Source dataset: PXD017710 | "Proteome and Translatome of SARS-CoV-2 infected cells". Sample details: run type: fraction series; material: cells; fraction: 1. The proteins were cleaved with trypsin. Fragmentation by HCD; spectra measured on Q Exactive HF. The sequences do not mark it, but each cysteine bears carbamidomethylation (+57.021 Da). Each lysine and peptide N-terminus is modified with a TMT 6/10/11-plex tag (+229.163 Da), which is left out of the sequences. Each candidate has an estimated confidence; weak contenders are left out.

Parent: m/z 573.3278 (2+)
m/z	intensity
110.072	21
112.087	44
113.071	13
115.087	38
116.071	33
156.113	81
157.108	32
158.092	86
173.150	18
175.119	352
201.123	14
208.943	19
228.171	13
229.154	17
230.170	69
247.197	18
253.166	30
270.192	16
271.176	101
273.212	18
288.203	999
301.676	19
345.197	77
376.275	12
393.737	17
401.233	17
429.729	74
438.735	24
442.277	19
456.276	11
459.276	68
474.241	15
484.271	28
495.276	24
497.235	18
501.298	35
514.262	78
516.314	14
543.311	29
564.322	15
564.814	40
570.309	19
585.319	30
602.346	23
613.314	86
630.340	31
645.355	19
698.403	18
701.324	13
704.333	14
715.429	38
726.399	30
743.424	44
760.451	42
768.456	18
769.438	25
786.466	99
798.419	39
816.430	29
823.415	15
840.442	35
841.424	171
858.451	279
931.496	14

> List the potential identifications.
* DRELDLR 99%

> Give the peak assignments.
112.087 (R-NH3 immonium); 157.108 (y1-H2O); 158.092 (y1-NH3); 175.119 (y1); 230.170 (intact tag); 270.192 (y2-H2O); 271.176 (y2-NH3); 288.203 (y2); 345.197 (b1); 401.233 (y6++); 429.729 (b5++); 484.271 (b2-NH3); 501.298 (b2); 514.262 (int. RELD); 516.314 (y4); 564.322 (parent-H2O++); 564.814 (parent-NH3++); 602.346 (a3); 613.314 (b3-NH3); 630.340 (b3); 645.355 (y5); 715.429 (a4); 726.399 (b4-NH3); 743.424 (b4); 840.442 (b5-H2O); 841.424 (b5-NH3); 858.451 (b5)

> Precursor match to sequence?
The error is +0.6 ppm, given a calculated m/z of 573.3274.

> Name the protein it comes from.
U2 small nuclear ribonucleoprotein A' (SNRPA1, P09661), residues 21 to 27.